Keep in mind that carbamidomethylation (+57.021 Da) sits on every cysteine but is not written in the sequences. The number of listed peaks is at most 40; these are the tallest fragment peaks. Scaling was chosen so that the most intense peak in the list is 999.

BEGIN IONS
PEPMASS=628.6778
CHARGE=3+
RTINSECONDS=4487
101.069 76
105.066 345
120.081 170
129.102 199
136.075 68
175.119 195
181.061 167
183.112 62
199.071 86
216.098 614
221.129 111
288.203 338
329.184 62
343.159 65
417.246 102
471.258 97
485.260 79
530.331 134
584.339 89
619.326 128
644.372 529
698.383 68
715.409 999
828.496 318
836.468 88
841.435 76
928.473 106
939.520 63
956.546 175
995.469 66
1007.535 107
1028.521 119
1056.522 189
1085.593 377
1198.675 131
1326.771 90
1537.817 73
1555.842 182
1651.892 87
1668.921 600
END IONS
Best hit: SQLNDKIEQIANLELR [confident, 99%]
Intensity explained: 75%
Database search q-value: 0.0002
Identified fragments: 101.069 [Q immonium] | 175.119 [y1] | 199.071 [b2-NH3] | 216.098 [b2] | 288.203 [y2] | 329.184 [b3] | 343.159 [LND internal] | 417.246 [y3] | 471.258 [LNDK internal] | 530.331 [y4] | 644.372 [y5] | 698.383 [y6-NH3] | 715.409 [y6] | 828.496 [y7] | 928.473 [b8] | 939.520 [y8-NH3] | 956.546 [y8] | 1056.522 [b9] | 1085.593 [y9] | 1198.675 [y10] | 1326.771 [y11] | 1537.817 [y13-H2O] | 1555.842 [y13] | 1651.892 [y14-NH3] | 1668.921 [y14]

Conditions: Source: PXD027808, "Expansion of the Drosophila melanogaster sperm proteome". The sample was prepared from Drosophila melanogaster. The sample: strain: w1118; material: sperm from seminal vesicles; time: 7 days old; medium: cornmeal medium. Digest: trypsin. Run on Q Exactive.